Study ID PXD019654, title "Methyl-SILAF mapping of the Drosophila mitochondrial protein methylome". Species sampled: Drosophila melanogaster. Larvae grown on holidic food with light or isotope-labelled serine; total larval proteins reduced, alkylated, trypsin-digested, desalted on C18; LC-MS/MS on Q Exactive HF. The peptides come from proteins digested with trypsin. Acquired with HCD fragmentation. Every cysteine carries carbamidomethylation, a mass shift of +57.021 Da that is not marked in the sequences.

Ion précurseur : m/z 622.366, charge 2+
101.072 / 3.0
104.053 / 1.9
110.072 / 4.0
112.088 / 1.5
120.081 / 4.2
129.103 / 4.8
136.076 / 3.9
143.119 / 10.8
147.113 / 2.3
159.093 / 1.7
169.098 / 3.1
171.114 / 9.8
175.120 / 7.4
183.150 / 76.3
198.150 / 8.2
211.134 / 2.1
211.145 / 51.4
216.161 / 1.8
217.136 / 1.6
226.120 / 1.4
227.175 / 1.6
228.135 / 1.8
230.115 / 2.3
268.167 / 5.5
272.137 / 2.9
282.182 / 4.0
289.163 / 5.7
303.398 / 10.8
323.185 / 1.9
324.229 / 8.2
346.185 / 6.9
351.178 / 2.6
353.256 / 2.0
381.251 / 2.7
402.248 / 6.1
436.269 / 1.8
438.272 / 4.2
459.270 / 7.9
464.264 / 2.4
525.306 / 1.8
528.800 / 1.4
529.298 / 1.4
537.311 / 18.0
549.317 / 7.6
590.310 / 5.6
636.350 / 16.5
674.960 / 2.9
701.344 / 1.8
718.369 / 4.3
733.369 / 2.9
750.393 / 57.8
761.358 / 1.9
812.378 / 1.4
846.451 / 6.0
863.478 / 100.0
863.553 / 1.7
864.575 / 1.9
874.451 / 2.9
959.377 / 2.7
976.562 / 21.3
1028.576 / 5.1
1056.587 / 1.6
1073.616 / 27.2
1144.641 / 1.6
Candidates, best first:
1) VAPIINSFINR, confident, 99%
Calculated mass: 1242.7085 Da | Matched intensity: 82% | Bond coverage: 9 of 10 | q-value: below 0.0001 | Measured neutral mass: 1242.717 Da | Stretches of unproven order: V1-A2
Fragment ions: 175.120 y1 +R, 289.163 y2 +N, 402.248 y3 +I, 549.317 y4 +F, 636.350 y5 +S, 750.393 y6 +N, 863.478 y7 +I, 976.562 y8 +I, 1073.616 y9 +P, 537.311 y9(2+), 171.114 b2 +VA, 268.167 b3 +P, 381.251 b4 +I, 272.137 y2-NH3, 733.369 y6-NH3, 846.451 y7-NH3, 1056.587 y9-NH3, 528.800 y9-NH3(2+), 143.119 a2, 353.256 a4, 169.098 AP internal, 183.150 PI-CO internal, 211.145 PI internal, 227.175 II internal, 228.135 IN internal, 282.182 API internal, 324.229 PII internal, 438.272 PIIN internal, 525.306 PIINS internal, 112.088 immonium R-NH3, 120.081 immonium F, 529.298 y9-NH3(2+) M+1